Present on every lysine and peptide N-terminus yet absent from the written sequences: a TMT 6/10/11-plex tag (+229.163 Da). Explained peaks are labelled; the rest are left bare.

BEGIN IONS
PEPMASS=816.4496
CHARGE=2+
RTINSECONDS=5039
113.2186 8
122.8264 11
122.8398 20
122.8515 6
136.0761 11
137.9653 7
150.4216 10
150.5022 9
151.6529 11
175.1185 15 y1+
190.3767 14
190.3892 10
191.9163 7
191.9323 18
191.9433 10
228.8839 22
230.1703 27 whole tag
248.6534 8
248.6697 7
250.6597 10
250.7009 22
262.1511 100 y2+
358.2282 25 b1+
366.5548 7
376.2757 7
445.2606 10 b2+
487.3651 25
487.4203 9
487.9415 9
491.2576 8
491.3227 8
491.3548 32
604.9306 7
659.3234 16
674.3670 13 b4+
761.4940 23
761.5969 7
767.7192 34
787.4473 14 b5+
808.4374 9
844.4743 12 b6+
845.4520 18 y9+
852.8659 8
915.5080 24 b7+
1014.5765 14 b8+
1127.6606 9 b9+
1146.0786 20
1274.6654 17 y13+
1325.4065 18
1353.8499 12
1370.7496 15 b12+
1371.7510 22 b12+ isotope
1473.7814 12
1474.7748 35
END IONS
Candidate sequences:
1. QSTQLGAVLGADSR	secure, 99%
Cleavages seen: 10 of 13
Observed mass: 1630.885 Da

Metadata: In terms of species, the sample is from Lacticaseibacillus rhamnosus. Sample conditions: strain: BS-Pro-8 (KCTC 15876BP); material: bacterial vesicles (extracellular vesicles and cell-derived vesicles, pooled); method: TMT 6-plex, nano-LC C18, Orbitrap Exploris 480; tmt channels: extracellular vesicles and cell-derived vesicles. Enzymatic digestion was performed using trypsin. Spectra were acquired by HCD fragmentation.